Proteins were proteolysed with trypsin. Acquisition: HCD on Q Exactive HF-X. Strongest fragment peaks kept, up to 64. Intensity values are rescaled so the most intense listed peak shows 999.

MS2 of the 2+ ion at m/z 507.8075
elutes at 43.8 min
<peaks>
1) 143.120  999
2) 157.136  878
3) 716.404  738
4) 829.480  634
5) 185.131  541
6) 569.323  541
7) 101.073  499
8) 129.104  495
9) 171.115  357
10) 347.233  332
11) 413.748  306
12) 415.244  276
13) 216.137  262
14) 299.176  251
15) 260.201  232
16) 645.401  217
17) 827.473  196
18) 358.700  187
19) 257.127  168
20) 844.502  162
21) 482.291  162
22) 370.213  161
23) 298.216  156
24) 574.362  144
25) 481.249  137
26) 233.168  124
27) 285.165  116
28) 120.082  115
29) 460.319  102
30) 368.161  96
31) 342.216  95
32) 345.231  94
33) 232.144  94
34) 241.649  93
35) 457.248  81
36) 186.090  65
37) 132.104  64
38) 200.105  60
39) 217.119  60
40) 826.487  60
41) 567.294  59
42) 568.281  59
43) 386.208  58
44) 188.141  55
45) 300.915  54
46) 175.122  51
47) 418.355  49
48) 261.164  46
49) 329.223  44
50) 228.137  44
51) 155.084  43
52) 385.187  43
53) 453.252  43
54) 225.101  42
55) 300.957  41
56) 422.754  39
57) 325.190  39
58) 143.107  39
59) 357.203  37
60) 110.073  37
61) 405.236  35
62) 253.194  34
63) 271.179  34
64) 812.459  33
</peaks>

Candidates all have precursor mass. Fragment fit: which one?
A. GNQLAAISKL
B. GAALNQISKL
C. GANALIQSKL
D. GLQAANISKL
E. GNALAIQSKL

D, i.e. GLQAANISKL.

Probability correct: 0.99
Fragment annotation: {"132.104": "y1", "260.201": "y2", "347.233": "y3", "460.319": "y4", "574.362": "y5", "645.401": "y6", "844.502": "y8", "422.754": "y8²⁺", "171.115": "b2", "299.176": "b3", "370.213": "b4", "329.223": "y3-H2O", "826.487": "y8-H2O", "827.473": "y8-NH3", "413.748": "y8-H2O²⁺", "143.120": "a2", "271.179": "a3", "342.216": "a4", "257.127": "int AAN", "385.187": "int QAAN", "386.208": "int ANIS", "101.073": "imm Q"}